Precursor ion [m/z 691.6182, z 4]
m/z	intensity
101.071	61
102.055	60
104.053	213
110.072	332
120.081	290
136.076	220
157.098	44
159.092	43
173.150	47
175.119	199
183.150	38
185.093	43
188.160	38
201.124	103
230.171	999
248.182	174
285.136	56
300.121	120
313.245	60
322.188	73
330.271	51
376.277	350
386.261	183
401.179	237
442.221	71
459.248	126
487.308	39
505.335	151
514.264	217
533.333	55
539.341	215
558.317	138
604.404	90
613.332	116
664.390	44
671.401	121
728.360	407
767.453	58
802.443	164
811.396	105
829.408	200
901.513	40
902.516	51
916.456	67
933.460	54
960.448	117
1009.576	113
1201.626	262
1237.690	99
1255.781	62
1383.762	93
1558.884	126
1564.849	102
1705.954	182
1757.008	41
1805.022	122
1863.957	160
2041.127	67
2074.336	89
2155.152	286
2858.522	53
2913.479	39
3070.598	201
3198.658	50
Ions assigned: y1 +R (175.119), y2 +F (322.188), y3 +H (459.248), y4 +V (558.317), y5 +L (671.401), y6 +M (802.443), y7 +V (901.513), y13++ (902.516), b3 +RED (401.179), b4 +I (514.264), b5 +V (613.332), b6 +D (728.360), b7 +T (829.408), b8 +M (960.448), y3-NH3 (442.221), b7-H2O (811.396), int PSD (300.121), int VFK[+229.1629] (604.404), imm(E) (102.055), imm(M) (104.053), imm(H) (110.072), imm(F) (120.081), intact tag (230.171)
Plausible peptides: {"REDIVDTMVFK[+229.1629]PSDVMLVHFR": "99%"}
PTMs: a TMT 6/10/11-plex tag on K11 | Elemental formula: C121[13C]4H200N31[15N]O34S2 | Explained intensity: 51% | Bonds covered: 13 of 20 | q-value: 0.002 | Species: Homo sapiens | Order taken from the database: R1-D3, V9-D14

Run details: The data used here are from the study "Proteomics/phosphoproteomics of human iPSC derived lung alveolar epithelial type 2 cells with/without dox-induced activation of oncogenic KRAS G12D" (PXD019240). The sample was prepared from Homo sapiens. The sample was digested using trypsin. Instrument used: Q Exactive HF-X. These are deconvoluted peaks, so an ion of higher charge, the precursor included, can appear at its 1+ m/z.